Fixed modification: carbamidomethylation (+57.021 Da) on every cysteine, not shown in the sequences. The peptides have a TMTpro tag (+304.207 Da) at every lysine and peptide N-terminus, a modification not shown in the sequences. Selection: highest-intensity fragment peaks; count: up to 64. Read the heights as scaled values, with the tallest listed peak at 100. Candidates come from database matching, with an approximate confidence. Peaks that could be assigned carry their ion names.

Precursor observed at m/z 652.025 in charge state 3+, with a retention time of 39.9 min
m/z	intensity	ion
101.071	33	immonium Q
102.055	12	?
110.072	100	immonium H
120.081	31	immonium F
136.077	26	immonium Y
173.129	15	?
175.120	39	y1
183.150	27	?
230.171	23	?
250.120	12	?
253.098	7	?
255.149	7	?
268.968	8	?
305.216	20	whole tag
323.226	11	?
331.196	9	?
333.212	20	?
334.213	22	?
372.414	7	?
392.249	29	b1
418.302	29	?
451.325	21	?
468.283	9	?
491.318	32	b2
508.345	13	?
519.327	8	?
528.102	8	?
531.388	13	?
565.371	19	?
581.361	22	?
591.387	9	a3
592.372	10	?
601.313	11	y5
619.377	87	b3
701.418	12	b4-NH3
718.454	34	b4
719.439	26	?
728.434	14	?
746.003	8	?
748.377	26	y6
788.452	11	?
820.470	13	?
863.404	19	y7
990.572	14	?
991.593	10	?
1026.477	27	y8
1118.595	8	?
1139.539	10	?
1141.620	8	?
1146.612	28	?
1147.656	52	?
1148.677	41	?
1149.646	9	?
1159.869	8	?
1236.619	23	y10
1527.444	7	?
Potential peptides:
- SVQVPIYDFTTHSR	very likely
Formula: C82[13C]7H137N21[15N]2O26; Calculated mass: 1953.0281 Da; Share of listed intensity explained: 48%; Species: Mus musculus; Order not fixed by the main ion series: P5-I6, T10-S13

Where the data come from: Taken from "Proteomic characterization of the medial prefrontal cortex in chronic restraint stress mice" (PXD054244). Material from Mus musculus was analysed. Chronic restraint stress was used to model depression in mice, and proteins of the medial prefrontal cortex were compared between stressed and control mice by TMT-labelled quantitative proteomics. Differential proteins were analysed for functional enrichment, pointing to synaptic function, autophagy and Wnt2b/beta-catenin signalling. Enzymatic digestion was performed using trypsin. MS instrument: Orbitrap Fusion Lumos.